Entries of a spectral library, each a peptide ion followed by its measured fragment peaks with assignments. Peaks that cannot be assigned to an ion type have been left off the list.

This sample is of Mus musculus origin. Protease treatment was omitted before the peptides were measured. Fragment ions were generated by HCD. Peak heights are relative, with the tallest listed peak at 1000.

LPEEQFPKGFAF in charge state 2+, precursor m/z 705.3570
[101.072,222] (immonium Q)
[102.056,224] (immonium E)
[120.081,1000] (immonium F)
[166.087,293] (y1)
[183.150,212] (a2)
[211.144,123] (b2)
[237.124,98] (y2)
[356.146,90] (int. PEE)
[501.283,104] (int. QFPK)
[631.273,70] (int. PEEQF)
[648.818,200] (y11 2+)
[666.362,196] (y6)
[813.430,93] (y7)
ID confidence: fairly confident, 90%

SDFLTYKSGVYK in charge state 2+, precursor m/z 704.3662
[120.081,1000] (immonium F)
[129.103,381] (y1-H2O)
[130.087,110] (y1-NH3)
[136.076,239] (immonium Y)
[147.113,220] (y1)
[175.072,61] (a2)
[203.066,160] (b2)
[215.139,60] (int. LT)
[233.165,107] (int. FL-CO)
[244.129,38] (int. SGV)
[261.160,52] (int. FL)
[292.166,51] (y2-H2O)
[310.176,189] (y2)
[350.135,451] (b3)
[463.219,54] (b4)
[466.266,48] (y4)
[473.256,55] (y8 2+)
[529.798,97] (y9 2+)
[535.288,55] (y5-H2O)
[546.257,48] (b5-H2O)
[553.299,125] (y5)
[564.267,42] (b5)
[603.332,180] (y10 2+)
[681.394,95] (y6)
[695.357,61] (precursor-H2O 2+)
[844.457,187] (y7)
[945.505,389] (y8)
[1058.589,112] (y9)
[1098.547,43] (b10)
ID confidence: confident, 99%

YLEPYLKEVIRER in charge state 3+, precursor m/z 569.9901
[102.055,68] (immonium E)
[136.076,684] (immonium Y)
[175.119,68] (y1)
[215.139,40] (int. LE-CO)
[233.128,41] (int. PY-CO)
[243.134,53] (int. LE)
[249.160,636] (a2)
[261.123,45] (int. PY)
[277.155,295] (b2)
[406.197,38] (b3)
[434.923,135] (y10 3+)
[465.280,40] (y7 2+)
[521.822,65] (y8 2+)
[603.354,89] (y9 2+)
[643.367,41] (y10-NH3 2+)
[651.880,1000] (y10 2+)
[707.396,151] (y11-H2O 2+)
[716.401,536] (y11 2+)
[772.943,197] (y12 2+)
ID confidence: confident, 99%

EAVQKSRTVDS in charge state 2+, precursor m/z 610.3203
[173.092,222] (a2)
[173.129,61] (int. TV-CO)
[183.077,197] (b2-H2O)
[201.087,786] (b2)
[201.124,58] (int. TV)
[203.066,76] (y2-H2O)
[221.077,140] (y2)
[228.135,225] (int. VQ)
[282.145,221] (b3-H2O)
[299.172,92] (int. AVQ)
[300.156,175] (b3)
[441.744,70] (b8-H2O 2+)
[450.748,61] (b8 2+)
[451.739,181] (y8-H2O 2+)
[452.229,114] (y8-NH3 2+)
[460.744,109] (y8 2+)
[491.278,89] (b9-H2O 2+)
[500.283,67] (b9 2+)
[510.278,328] (y9 2+)
[545.797,179] (y10 2+)
[548.791,328] (b10-H2O 2+)
[557.797,471] (b10 2+)
[559.284,99] (y5-H2O)
[577.295,125] (y5)
[601.314,1000] (precursor-H2O 2+)
[664.327,646] (y6)
[792.422,597] (y7)
[902.469,61] (y8-H2O)
[903.451,91] (y8-NH3)
[920.480,443] (y8)
[1019.549,120] (y9)
ID confidence: confident, 99%

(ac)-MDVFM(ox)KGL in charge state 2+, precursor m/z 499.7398
[104.053,597] (immonium M)
[120.081,277] (immonium F)
[132.102,103] (y1)
[146.064,1000] (a1)
[174.058,1000] (b1)
[187.108,810] (int. DV-CO)
[189.124,46] (y2)
[215.103,171] (int. DV)
[276.138,291] (int. M(ox)K)
[289.085,586] (b2)
[295.111,281] (int. FM(ox))
[306.165,99] (y5 2+)
[317.218,715] (y3)
[333.159,41] (int. M(ox)KG)
[355.699,42] (y6 2+)
[360.159,142] (a3)
[362.171,116] (int. DVF)
[388.154,117] (b3)
[394.180,49] (int. VFM(ox))
[400.255,56] (y4-CH4SO)
[423.206,150] (int. FM(ox)K)
[464.254,282] (y4)
[480.228,75] (int. FM(ox)KG)
[509.207,102] (int. DVFM(ox))
[535.222,39] (b4)
[547.324,196] (y5-CH4SO)
[611.322,717] (y5)
[646.392,50] (y6-CH4SO)
[710.391,95] (y6)
[761.419,119] (y7-CH4SO)
[825.417,214] (y7)
ID confidence: confident, 99%

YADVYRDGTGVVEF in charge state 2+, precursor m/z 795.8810
[102.056,316] (immonium E)
[120.081,673] (immonium F)
[136.076,847] (immonium Y)
[159.077,71] (int. GT)
[166.087,376] (y1)
[187.072,95] (int. AD)
[201.124,326] (int. VE-CO)
[207.113,284] (a2)
[229.119,530] (int. VE)
[235.108,239] (b2)
[277.119,1000] (y2-H2O)
[295.129,161] (y2)
[350.135,245] (b3)
[394.198,68] (y3)
[549.747,116] (b10 2+)
[1098.487,296] (b10)
[1142.548,145] (y10)
[1169.561,201] (a11)
[1197.556,627] (b11)
[1268.629,242] (a12)
[1296.624,410] (b12)
[1356.646,85] (y12)
[1425.668,72] (b13)
ID confidence: confident, 99%